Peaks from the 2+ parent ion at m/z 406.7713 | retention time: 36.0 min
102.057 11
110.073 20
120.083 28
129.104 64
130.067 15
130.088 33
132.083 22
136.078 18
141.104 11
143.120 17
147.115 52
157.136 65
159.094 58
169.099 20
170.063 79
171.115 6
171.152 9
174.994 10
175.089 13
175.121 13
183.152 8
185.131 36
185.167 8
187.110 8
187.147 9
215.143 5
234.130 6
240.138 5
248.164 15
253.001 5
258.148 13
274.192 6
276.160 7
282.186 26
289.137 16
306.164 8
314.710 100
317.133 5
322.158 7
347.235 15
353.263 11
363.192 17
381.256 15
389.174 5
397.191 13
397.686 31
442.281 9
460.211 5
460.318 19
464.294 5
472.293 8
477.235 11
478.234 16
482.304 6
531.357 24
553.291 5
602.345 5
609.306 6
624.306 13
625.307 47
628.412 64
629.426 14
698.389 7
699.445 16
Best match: IAPALVTK
Certainty: 0.99
Mods: none
Calculated mass: 811.5167 Da
Precursor error: +13.9 ppm
Matched intensity: 45%
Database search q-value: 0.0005
Protein match: Large ribosomal subunit protein uL5 (rplE, A0A1D2KUG4)
Protein positions: 12-19
Protein's organism: Brochothrix thermosphacta
Measured neutral mass: 811.528 Da
Cleavage: one end was not made by the enzyme
Stretches of unproven order: none
Peak assignments:
m/z 147.115: y1
m/z 248.164: y2
m/z 347.235: y3
m/z 460.318: y4
m/z 531.357: y5
m/z 628.412: y6
m/z 314.710: y6++
m/z 699.445: y7
m/z 185.131: b2
m/z 282.186: b3
m/z 129.104: y1-H2O
m/z 130.088: y1-NH3
m/z 157.136: a2
m/z 240.138: int. APA
m/z 381.256: int. PALV
m/z 482.304: int. PALVT

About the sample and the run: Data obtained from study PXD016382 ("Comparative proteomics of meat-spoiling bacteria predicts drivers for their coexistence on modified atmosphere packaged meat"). Experimental condition: material: bacterial cells; medium: meat simulation medium; time: exponential growth phase. The protease used was trypsin. Acquisition: HCD on Q Exactive HF-X.